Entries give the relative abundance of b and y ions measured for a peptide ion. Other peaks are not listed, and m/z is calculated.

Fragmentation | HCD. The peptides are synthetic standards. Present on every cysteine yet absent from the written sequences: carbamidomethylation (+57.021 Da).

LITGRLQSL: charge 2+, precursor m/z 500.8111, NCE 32
peak(887.531, 80) [y8]
peak(869.520, 30) [b8]
peak(782.488, 40) [b7]
peak(774.447, 1000) [y7]
peak(673.399, 100) [y6]
peak(616.378, 10) [y5]
peak(541.346, 20) [b5]
peak(435.264, 20) [b8++]
peak(227.175, 110) [b2]
peak(219.134, 60) [y2]
peak(132.102, 40) [y1]

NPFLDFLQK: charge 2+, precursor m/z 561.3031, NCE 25
peak(1007.556, 25) [y8]
peak(975.493, 25) [b8]
peak(910.503, 296) [y7]
peak(847.435, 25) [b7]
peak(763.435, 494) [y6]
peak(734.351, 25) [b6]
peak(650.351, 580) [y5]
peak(587.282, 37) [b5]
peak(535.324, 148) [y4]
peak(504.282, 1000) [y8++]
peak(472.255, 62) [b4]
peak(455.755, 136) [y7++]
peak(388.255, 74) [y3]
peak(359.171, 210) [b3]
peak(275.171, 86) [y2]
peak(212.103, 173) [b2]
peak(147.113, 136) [y1]

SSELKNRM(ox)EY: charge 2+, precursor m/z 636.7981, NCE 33
peak(1098.525, 132) [y8]
peak(969.482, 355) [y7]
peak(856.398, 869) [y6]
peak(815.437, 118) [b7]
peak(728.303, 1000) [y5]
peak(659.336, 92) [b6]
peak(614.260, 197) [y4]
peak(593.282, 342) [y9++]
peak(549.766, 237) [y8++]
peak(546.261, 434) [b9++]
peak(545.293, 26) [b5]
peak(485.245, 605) [y7++]
peak(481.740, 158) [b8++]
peak(458.159, 53) [y3]
peak(428.703, 237) [y6++]
peak(417.198, 184) [b4]
peak(408.222, 145) [b7++]
peak(330.172, 39) [b6++]
peak(304.114, 934) [b3]
peak(182.081, 118) [y1]
peak(175.071, 421) [b2]

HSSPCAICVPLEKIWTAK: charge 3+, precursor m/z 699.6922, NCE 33
peak(1344.734, 80) [y11]
peak(1184.704, 80) [y10]
peak(1085.635, 1000) [y9]
peak(1012.434, 150) [b9]
peak(988.583, 130) [y8]
peak(936.989, 50) [y16++]
peak(913.365, 330) [b8]
peak(893.473, 70) [y15++]
peak(875.499, 160) [y7]
peak(753.335, 570) [b7]
peak(746.456, 160) [y6]
peak(640.251, 750) [b6]
peak(618.361, 190) [y5]
peak(569.214, 220) [b5]
peak(543.321, 350) [y9++]
peak(505.277, 220) [y4]
peak(377.171, 150) [b7++]
peak(320.629, 260) [b6++]
peak(319.198, 100) [y3]
peak(312.130, 100) [b3]
peak(285.110, 90) [b5++]
peak(225.098, 200) [b2]
peak(218.150, 80) [y2]
peak(147.113, 320) [y1]

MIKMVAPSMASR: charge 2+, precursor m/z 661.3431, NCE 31
peak(1190.638, 30) [y11]
peak(1147.567, 20) [b11]
peak(1077.554, 340) [y10]
peak(1060.535, 10) [b10]
peak(989.498, 80) [b9]
peak(949.459, 1000) [y9]
peak(818.419, 1000) [y8]
peak(719.350, 940) [y7]
peak(674.373, 90) [b6]
peak(648.313, 850) [y6]
peak(603.336, 160) [b5]
peak(595.823, 50) [y11++]
peak(551.261, 20) [y5]
peak(539.281, 760) [y10++]
peak(530.771, 60) [b10++]
peak(504.267, 360) [b4]
peak(475.233, 10) [y9++]
peak(464.229, 10) [y4]
peak(373.227, 140) [b3]
peak(333.188, 30) [y3]
peak(262.151, 20) [y2]
peak(245.132, 110) [b2]
peak(175.119, 70) [y1]

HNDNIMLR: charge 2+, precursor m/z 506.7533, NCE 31
peak(875.440, 1000) [y7]
peak(838.388, 20) [b7]
peak(761.397, 410) [y6]
peak(725.304, 60) [b6]
peak(646.370, 280) [y5]
peak(594.263, 80) [b5]
peak(532.328, 40) [y4]
peak(481.179, 30) [b4]
peak(419.243, 70) [y3]
peak(367.136, 40) [b3]
peak(288.203, 20) [y2]
peak(252.109, 220) [b2]
peak(175.119, 210) [y1]

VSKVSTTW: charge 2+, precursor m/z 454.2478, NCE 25
peak(808.420, 970) [y7]
peak(721.388, 440) [y6]
peak(703.398, 480) [b7]
peak(602.351, 140) [b6]
peak(593.293, 40) [y5]
peak(501.303, 80) [b5]
peak(494.225, 30) [y4]
peak(414.271, 120) [b4]
peak(407.193, 40) [y3]
peak(352.203, 20) [b7++]
peak(315.203, 70) [b3]
peak(306.145, 340) [y2]
peak(205.097, 1000) [y1]
peak(187.108, 200) [b2]